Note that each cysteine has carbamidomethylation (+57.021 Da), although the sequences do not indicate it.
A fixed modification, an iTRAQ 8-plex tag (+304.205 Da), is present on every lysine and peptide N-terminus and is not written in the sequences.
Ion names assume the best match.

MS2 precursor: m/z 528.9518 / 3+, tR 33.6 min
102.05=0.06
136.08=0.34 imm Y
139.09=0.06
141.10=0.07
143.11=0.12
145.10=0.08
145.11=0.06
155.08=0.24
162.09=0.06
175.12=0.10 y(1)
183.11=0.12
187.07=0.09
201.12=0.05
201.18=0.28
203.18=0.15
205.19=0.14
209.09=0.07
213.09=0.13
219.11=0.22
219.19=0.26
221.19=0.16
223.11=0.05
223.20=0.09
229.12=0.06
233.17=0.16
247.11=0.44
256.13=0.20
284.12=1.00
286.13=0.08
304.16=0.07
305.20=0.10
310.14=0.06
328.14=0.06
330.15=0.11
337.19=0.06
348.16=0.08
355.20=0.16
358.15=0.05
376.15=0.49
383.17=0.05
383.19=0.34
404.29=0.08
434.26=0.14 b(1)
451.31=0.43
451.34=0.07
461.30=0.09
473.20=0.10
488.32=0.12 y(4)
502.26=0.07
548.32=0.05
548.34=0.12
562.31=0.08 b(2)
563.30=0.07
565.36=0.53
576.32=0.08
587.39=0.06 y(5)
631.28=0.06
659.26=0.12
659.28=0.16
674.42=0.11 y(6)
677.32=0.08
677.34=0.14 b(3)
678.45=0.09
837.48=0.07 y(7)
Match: EQDAYSVLISR
Estimated confidence: 90%
Modified residues: only the fixed ones
Formula: C62[13C]7H113N18[15N]O23
Theoretical neutral mass: 1583.8462 Da
Precursor error: -8.0 ppm
Matched intensity: 12%
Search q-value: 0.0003
Protein: Hexose-6-phosphate dehydrogenase/glucose 1-dehydrogenase (H6PD, A0ABI8AH70)
Protein positions: 623-633
Neutral mass: 1583.834 Da
Residues whose order the peaks leave open: L8-S10

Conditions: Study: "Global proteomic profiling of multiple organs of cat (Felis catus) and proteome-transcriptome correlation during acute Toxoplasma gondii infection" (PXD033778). Sample origin: Felis catus. The proteins underwent trypsin digestion. Instrument | TripleTOF 5600.